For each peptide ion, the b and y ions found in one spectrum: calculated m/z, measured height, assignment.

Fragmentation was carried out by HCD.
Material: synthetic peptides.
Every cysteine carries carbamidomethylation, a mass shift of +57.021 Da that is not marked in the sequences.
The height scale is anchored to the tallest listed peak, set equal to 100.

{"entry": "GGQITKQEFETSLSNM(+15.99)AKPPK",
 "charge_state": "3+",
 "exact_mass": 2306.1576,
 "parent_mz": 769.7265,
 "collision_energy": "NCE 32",
 "msms": [[115.0502, 7, "b2"], [147.1128, 9, "y1"], [243.1088, 23, "b3"], [244.1656, 26, "y2"], [341.2183, 100, "y3"], [356.1928, 7, "b4"], [401.2180, 5, "y7++"], [444.7340, 7, "y8++"], [457.2405, 7, "b5"], [469.3133, 5, "y4"], [495.2562, 5, "b9++"], [540.3504, 5, "y5"], [544.7921, 2, "y10++"], [559.7775, 5, "b10++"], [595.3159, 5, "y11++"], [610.3013, 5, "b11++"], [687.3858, 5, "y6"], [713.3940, 5, "b7"], [801.4287, 5, "y7"], [842.4366, 16, "b8"], [884.4146, 7, "b16++"], [888.4608, 23, "y8"], [925.9695, 5, "y16++"], [976.4933, 14, "y17++"], [989.5051, 9, "b9"], [1001.5448, 9, "y9"], [1032.5070, 7, "b19++"], [1088.5769, 7, "y10"], [1118.5476, 12, "b10"], [1125.5753, 5, "y20++"], [1189.6245, 9, "y11"], [1318.6671, 5, "y12"]]}

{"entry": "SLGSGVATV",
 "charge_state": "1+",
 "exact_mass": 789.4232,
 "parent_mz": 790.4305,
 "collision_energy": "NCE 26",
 "msms": [[201.1234, 6, "b2"], [219.1339, 12, "y2"], [258.1448, 5, "b3"], [290.1711, 12, "y3"], [345.1768, 8, "b4"], [389.2395, 6, "y4"], [402.1983, 25, "b5"], [446.2609, 12, "y5"], [501.2667, 100, "b6"], [533.2930, 10, "y6"], [572.3038, 91, "b7"], [590.3144, 43, "y7"], [673.3515, 44, "b8"], [703.3985, 3, "y8"]]}

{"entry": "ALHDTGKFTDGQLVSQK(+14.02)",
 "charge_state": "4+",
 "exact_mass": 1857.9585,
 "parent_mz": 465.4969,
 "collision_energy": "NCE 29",
 "msms": [[161.1284, 16, "y1"], [185.1284, 2, "b2"], [188.6132, 2, "y3++"], [238.1474, 5, "y4++"], [289.1870, 7, "y2"], [322.1874, 12, "b3"], [376.2191, 100, "y3"], [437.2143, 6, "b4"], [475.2875, 72, "y4"], [486.2509, 4, "b9++"], [538.2620, 4, "b5"], [543.7643, 10, "b10++"], [558.9531, 2, "y15+++"], [572.2751, 9, "b11++"], [588.3715, 30, "y5"], [595.2834, 4, "b6"], [636.3044, 26, "b12++"], [692.8464, 7, "b13++"], [723.3784, 4, "b7"], [870.4468, 2, "b8"], [971.4945, 1, "b9"]]}

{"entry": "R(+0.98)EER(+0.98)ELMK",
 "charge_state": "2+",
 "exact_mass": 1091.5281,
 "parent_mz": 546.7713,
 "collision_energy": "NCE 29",
 "msms": [[147.1128, 86, "y1"], [278.1533, 100, "y2"], [287.1350, 15, "b2"], [391.2374, 52, "y3"], [403.7075, 17, "y6++"], [416.1776, 5, "b3"], [468.2288, 4, "y7++"], [520.2800, 74, "y4"], [677.3651, 29, "y5"], [806.4077, 69, "y6"], [935.4503, 21, "y7"]]}

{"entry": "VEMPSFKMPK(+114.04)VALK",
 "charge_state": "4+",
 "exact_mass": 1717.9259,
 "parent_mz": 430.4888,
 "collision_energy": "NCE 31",
 "msms": [[147.1128, 46, "y1"], [229.1183, 100, "b2"], [260.1969, 31, "y2"], [331.2340, 45, "y3"], [360.1588, 9, "b3"], [385.2502, 17, "y6++"], [410.2071, 2, "b7++"], [430.3024, 41, "y4"], [450.7704, 3, "y7++"], [453.9321, 68, "y11+++"], [457.2115, 2, "b4"], [514.8179, 9, "y8++"], [588.3521, 17, "y9++"], [631.8681, 32, "y10++"], [680.3945, 75, "y11++"], [769.4930, 47, "y6"], [819.4069, 3, "b7"], [900.5335, 23, "y7"], [950.4474, 4, "b8"], [1028.6285, 5, "y8"]]}

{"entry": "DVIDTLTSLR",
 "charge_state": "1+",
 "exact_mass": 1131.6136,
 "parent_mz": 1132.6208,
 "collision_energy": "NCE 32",
 "msms": [[175.1190, 26, "y1"], [215.1026, 7, "b2"], [288.2030, 5, "y2"], [328.1867, 6, "b3"], [375.2350, 5, "y3"], [443.2137, 6, "b4"], [476.2827, 5, "y4"], [544.2613, 18, "b5"], [589.3668, 5, "y5"], [657.3454, 6, "b6"], [690.4145, 100, "y6"], [758.3931, 5, "b7"], [805.4414, 5, "y7"], [918.5255, 2, "y8"], [1017.5939, 38, "y9"]]}

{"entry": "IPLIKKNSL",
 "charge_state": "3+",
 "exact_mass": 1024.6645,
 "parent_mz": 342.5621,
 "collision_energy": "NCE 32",
 "msms": [[132.1019, 17, "y1"], [211.1441, 100, "b2"], [219.1339, 18, "y2"], [295.1870, 3, "y5++"], [324.2282, 10, "b3"], [333.1768, 7, "y3"], [351.7291, 13, "y6++"], [408.2711, 19, "y7++"], [456.7975, 28, "y8++"], [461.2718, 72, "y4"], [589.3668, 98, "y5"], [702.4509, 74, "y6"], [815.5349, 29, "y7"]]}

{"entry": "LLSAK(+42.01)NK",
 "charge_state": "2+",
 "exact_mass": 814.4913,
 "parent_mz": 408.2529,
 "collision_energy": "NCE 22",
 "msms": [[147.1128, 2, "y1"], [227.1754, 26, "b2"], [261.1557, 2, "y2"], [295.1689, 2, "y5++"], [314.2074, 2, "b3"], [351.7109, 3, "y6++"], [431.2613, 3, "y3"], [502.2984, 5, "y4"], [589.3304, 100, "y5"], [702.4145, 13, "y6"]]}

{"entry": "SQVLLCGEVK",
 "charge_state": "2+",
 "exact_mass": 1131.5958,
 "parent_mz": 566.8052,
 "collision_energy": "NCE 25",
 "msms": [[147.1128, 4, "y1"], [216.0979, 100, "b2"], [246.1812, 4, "y2"], [315.1663, 47, "b3"], [428.2504, 12, "b4"], [432.2453, 8, "y4"], [459.2599, 4, "y8++"], [523.2892, 2, "y9++"], [541.3344, 5, "b5"], [592.2759, 28, "y5"], [701.3651, 1, "b6"], [705.3600, 50, "y6"], [818.4440, 84, "y7"], [887.4291, 2, "b8"], [917.5125, 100, "y8"], [986.4976, 2, "b9"]]}

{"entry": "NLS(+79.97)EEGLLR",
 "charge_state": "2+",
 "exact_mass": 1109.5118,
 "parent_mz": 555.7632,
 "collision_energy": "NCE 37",
 "msms": [[175.1190, 61, "y1"], [228.1343, 23, "b2"], [288.2030, 23, "y2"], [395.1326, 5, "b3"], [401.2871, 10, "y3"], [458.3085, 100, "y4"], [587.3511, 92, "y5"], [716.3937, 98, "y6"], [883.3921, 17, "y7"]]}

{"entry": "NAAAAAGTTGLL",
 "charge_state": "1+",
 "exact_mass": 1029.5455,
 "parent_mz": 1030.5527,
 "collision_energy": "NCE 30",
 "msms": [[186.0873, 22, "b2"], [257.1244, 70, "b3"], [328.1616, 100, "b4"], [399.1987, 99, "b5"], [470.2358, 39, "b6"], [527.2573, 43, "b7"], [628.3049, 44, "b8"], [632.3614, 27, "y7"], [786.3741, 29, "b10"]]}